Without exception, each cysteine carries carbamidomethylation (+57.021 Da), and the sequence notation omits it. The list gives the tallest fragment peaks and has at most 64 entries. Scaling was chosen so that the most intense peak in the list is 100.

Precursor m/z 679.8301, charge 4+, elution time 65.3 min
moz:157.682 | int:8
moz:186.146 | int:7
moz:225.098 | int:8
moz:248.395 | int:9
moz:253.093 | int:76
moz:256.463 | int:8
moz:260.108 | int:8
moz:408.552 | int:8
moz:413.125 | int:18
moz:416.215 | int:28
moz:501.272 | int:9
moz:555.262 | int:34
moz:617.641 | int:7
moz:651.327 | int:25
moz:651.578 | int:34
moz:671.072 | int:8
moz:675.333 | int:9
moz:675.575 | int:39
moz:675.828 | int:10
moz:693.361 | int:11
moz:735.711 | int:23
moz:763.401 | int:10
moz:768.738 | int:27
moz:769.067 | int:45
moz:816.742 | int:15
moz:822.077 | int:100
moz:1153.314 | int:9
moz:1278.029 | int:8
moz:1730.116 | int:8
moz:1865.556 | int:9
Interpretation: DHCVQILGGRGLSVDYDAERHYR [90%]
Mods: only the fixed ones
Calculated mass: 2715.2936 Da
Precursor error: -0.8 ppm
Explained intensity: 70%
Measured neutral mass: 2715.291 Da
Fragment assignments: {"225.098": "a2", "253.093": "b2", "260.108": "int CV", "413.125": "b3", "416.215": "y6(2+)", "555.262": "y8(2+)", "617.641": "y16(3+)", "675.333": "precursor-18(4+)", "675.575": "precursor-17(4+)", "675.828": "precursor-17(4+) 13C", "735.711": "y19(3+)", "768.738": "y20(3+)", "769.067": "y20(3+) 13C", "822.077": "y21(3+)"}

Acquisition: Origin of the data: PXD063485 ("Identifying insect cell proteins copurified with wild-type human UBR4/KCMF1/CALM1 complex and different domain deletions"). Organism of origin: Trichoplusia ni. Conditions of this sample: strain: High Five cells; material: purified recombinant human UBR4/KCMF1/CALM1 complex with copurified insect proteins; extract: HisTrap affinity and size-exclusion purification. Proteolysis was carried out with Asp-N. The instrument was Orbitrap Exploris 480, and the fragmentation method was HCD.